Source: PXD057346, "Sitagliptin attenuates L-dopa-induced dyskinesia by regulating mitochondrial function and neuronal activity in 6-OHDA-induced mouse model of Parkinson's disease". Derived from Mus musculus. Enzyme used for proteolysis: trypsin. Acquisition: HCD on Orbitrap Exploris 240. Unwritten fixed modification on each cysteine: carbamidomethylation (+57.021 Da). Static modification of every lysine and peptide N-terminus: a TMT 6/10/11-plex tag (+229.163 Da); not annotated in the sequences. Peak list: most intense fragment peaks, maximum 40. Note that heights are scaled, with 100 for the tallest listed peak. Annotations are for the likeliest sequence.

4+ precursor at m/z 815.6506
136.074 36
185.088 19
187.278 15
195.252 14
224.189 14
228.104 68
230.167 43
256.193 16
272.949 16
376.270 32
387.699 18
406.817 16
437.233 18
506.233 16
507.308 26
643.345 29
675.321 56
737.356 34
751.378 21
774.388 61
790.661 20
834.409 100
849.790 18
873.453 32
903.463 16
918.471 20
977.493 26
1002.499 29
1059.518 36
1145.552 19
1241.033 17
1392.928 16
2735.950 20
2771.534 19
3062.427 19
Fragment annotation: 376.270 -> y1 +K; 507.308 -> y2 +M; 737.356 -> y4 +DD; 834.409 -> y5 +P; 918.471 -> y12^2; 675.321 -> b4; 774.388 -> b5 +V; 873.453 -> b6 +V; 1002.499 -> b7 +E; 1059.518 -> b8 +G; 136.074 -> Imm-Y; 230.167 -> tag ion
Shortlist:
1) DLGCVVEGYMALMKEDGVPDDMK, probability 90%
PTMs: only the fixed ones
Formula: C132[13C]12H234N29[15N]3O44S4
Calculated mass: 3258.6253 Da
Error: -15.9 ppm
Matched intensity: 52%
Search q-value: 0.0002
Source protein: Triple functional domain protein (Trio, Q0KL02)
Residues: 1987-2009
Organism: Mus musculus